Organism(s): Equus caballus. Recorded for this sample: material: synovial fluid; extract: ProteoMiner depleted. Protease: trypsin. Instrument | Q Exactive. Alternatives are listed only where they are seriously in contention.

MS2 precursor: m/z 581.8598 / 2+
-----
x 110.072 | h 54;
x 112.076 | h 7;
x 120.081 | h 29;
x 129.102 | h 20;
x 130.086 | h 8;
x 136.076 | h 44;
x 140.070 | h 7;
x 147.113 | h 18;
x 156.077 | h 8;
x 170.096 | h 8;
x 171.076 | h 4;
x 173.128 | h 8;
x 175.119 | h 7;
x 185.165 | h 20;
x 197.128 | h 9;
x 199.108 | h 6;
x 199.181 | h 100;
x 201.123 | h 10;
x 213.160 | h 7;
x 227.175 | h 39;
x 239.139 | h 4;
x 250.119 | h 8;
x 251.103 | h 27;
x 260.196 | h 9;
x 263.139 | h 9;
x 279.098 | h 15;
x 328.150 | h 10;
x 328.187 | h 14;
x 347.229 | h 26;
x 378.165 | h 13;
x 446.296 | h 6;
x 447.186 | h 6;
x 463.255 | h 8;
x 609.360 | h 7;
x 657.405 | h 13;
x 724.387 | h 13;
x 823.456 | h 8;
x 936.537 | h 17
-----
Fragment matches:
147.11,y1 +K
260.20,y2 +L
347.23,y3 +S
446.30,y4 +V
609.36,y5 +Y
724.39,y6 +D
823.46,y7 +V
936.54,y8 +L
227.18,b2 +LI
129.10,y1-H2O
130.09,y1-NH3
199.18,a2
173.13,int SL-CO
185.17,int LV-CO
201.12,int SL
213.16,int LV
251.10,int DY-CO
263.14,int YV
279.10,int DY
328.19,int LVD
378.17,int VDY
463.26,int YVSL
136.08,Imm-Y
Top hit: LILVDYVSLK
Conf.: confident
Modified residues: none
Share of listed intensity explained: 71%
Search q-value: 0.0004
Source protein: Serpin family A member 10 (SERPINA10, A0A5F5Q4D2)
Protein positions: 262-271
Organism: Equus caballus
Order taken from the database: none